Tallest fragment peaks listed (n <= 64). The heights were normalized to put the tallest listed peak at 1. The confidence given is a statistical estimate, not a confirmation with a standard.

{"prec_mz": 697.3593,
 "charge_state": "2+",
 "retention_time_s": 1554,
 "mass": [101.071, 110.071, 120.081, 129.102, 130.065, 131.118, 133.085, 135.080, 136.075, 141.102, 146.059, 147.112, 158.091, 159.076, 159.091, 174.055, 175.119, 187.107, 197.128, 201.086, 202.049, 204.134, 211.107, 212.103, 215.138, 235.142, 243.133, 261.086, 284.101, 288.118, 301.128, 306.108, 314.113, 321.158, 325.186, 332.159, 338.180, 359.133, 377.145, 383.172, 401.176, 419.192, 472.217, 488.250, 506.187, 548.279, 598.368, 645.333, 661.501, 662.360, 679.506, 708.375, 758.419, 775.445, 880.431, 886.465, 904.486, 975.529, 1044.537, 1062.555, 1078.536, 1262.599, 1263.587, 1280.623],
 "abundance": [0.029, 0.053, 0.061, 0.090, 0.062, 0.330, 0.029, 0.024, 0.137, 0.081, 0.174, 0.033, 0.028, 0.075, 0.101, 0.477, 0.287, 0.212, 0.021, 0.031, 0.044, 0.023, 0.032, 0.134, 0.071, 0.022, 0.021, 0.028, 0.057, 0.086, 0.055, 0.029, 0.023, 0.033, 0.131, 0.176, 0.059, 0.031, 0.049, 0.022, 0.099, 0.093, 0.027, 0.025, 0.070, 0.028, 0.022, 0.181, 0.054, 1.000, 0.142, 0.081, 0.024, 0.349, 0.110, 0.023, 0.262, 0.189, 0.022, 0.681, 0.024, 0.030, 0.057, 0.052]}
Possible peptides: {"LW[+31.9898]SAEIPNIYR": "45%", "LW[+31.9898]SAEIPNLYR": "45%"}
Measured neutral mass: 1392.704 Da
Fragment annotation, assuming the first:
- 662.36: y_5
- 1062.56: y_9
- 775.45: y_6
- 175.12: y_1
- 904.49: y_7
- 975.53: y_8
- 645.33: y_5-NH3
- 332.16: b_2
- 136.08: imm. Y
- 212.10: int. PN
- 325.19: int. IPN
- 159.09: imm. W
- 419.19: b_3
- 288.12: int. SAE
- 159.08: int. SA
- 215.14: int. EI-CO
- 506.19: int. W[+31.9898]SAE
- 338.18: y_2
- 1263.59: y_10-NH3
- 1280.62: y_10
- 377.15: int. W[+31.9898]SA
- 321.16: y_2-NH3
- 201.09: int. AE
- 359.13: int. W[+31.9898]SA-H2O
- 306.11: int. W[+31.9898]S
- 548.28: y_4-NH3
- 158.09: y_1-NH3
- 472.22: b_4-H2O
- 488.25: int. PNIY
- 758.42: y_6-NH3
- 1044.54: y_9-H2O
- 243.13: int. EI

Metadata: Proteins were cut into peptides with trypsin. The fragmentation method was HCD.